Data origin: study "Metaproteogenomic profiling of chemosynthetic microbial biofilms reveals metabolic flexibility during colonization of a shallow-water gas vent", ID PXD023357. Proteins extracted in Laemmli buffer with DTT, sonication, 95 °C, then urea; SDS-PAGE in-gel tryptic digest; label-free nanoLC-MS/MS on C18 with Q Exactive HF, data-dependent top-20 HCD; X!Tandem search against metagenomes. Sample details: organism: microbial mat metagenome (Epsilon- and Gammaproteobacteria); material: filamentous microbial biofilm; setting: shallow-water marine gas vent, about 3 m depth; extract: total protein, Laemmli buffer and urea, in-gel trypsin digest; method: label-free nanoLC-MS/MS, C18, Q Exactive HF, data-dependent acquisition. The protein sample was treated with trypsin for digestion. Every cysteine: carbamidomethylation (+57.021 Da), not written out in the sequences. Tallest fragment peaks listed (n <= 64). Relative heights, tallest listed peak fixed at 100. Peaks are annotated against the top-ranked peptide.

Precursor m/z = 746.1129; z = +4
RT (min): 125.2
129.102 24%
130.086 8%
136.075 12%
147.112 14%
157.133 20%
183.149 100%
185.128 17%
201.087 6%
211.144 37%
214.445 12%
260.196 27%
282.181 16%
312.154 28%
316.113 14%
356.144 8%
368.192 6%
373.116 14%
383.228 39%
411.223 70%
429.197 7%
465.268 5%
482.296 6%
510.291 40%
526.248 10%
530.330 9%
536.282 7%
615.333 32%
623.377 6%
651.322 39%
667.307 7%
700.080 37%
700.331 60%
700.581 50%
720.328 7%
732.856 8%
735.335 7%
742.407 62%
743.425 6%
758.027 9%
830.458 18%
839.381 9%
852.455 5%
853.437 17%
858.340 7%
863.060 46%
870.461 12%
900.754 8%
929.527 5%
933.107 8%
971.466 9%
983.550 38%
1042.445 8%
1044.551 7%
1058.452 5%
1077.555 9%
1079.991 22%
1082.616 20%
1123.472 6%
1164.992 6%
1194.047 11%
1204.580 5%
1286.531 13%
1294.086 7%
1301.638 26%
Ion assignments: 147.112 [y1]; 260.196 [y2]; 615.333 [y5]; 743.425 [y6]; 830.458 [y7]; 929.527 [y8]; 465.268 [y8^2]; 1044.551 [y9]; 1204.580 [y10]; 1301.638 [y11]; 651.322 [y11^2]; 732.856 [y12^2]; 971.466 [y16^2]; 1079.991 [y18^2]; 720.328 [y18^3]; 758.027 [y19^3]; 1194.047 [y20^2]; 839.381 [y21^3]; 1294.086 [y22^2]; 863.060 [y22^3]; 900.754 [y23^3]; 933.107 [y24^3]; 700.080 [y24^4]; 185.128 [b2]; 282.181 [b3]; 129.102 [y1-18]; 130.086 [y1-17]; 157.133 [a2]; 316.113 [internal-AED]; 356.144 [internal-PEE]; 373.116 [internal-PCD]; 411.223 [internal-PIAE]; 429.197 [internal-IAED]; 526.248 [internal-PIAED]; 136.075 [imm(Y)]; 700.331 [y24^4+i]; 700.581 [y24^4+2i]
Putative peptide: LAPIAEDLGCADRLYPCDVSKPEEIK, carrying a sodium ion in place of a proton (+21.982 Da) at an undetermined site [very likely]
Measured neutral mass: 2980.422 Da